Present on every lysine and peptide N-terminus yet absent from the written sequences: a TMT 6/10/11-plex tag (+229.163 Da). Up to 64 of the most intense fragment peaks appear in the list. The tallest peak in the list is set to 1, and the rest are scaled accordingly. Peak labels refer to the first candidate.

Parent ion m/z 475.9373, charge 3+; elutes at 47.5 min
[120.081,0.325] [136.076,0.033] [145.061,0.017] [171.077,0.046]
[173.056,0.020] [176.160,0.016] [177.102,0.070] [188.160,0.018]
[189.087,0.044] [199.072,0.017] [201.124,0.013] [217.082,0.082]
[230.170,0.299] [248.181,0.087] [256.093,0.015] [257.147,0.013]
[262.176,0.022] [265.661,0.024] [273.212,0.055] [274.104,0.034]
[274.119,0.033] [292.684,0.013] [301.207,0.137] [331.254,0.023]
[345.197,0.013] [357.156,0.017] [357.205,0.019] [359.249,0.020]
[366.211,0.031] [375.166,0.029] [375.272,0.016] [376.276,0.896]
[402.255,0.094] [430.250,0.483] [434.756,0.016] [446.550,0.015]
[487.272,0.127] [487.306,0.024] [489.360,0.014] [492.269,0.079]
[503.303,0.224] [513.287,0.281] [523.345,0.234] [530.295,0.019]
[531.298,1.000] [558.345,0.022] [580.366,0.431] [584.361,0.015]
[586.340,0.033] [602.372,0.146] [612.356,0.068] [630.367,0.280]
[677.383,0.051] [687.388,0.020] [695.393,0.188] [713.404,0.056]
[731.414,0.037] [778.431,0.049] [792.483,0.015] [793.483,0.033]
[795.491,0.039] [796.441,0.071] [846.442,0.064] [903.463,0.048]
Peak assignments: 376.276 (y1) | 523.345 (y2) | 262.176 (y2 2+) | 580.366 (y3) | 695.393 (y4) | 796.441 (y5) | 301.207 (b1) | 430.250 (b2) | 531.298 (b3) | 630.367 (b4) | 731.414 (b5) | 846.442 (b6) | 903.463 (b7) | 359.249 (y1-NH3) | 677.383 (y4-H2O) | 778.431 (y5-H2O) | 513.287 (b3-H2O) | 612.356 (b4-H2O) | 713.404 (b5-H2O) | 273.212 (a1) | 402.255 (a2) | 503.303 (a3) | 602.372 (a4) | 145.061 (internal-DG-CO) | 173.056 (internal-DG) | 189.087 (internal-TD-CO) | 199.072 (internal-TD-H2O) | 201.124 (internal-TV) | 217.082 (internal-TD) | 256.093 (internal-TDG-H2O) | 274.104 (internal-TDG) | 120.081 (Imm-F) | 230.170 (intact tag)
Proposed peptide: AETVTDGFK (99%)
Modified residues: only the fixed ones; Theoretical neutral mass: 1424.7917 Da; Precursor mass error: -1.1 ppm; Explained intensity: 86%; Bonds covered: 8 of 8; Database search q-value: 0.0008; Source protein: Titin (sls, Q9I7U4)

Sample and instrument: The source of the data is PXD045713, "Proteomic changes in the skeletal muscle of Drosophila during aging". The sample was obtained from Drosophila melanogaster. Conditions of this sample: run type: fraction series; strain: w1118; material: thorax (skeletal muscle), male; mixed conditions: age 1 week and 8 weeks; fraction: 13. The enzyme used for digestion was trypsin. Peptides were fragmented with HCD and the spectra were recorded on Orbitrap Fusion.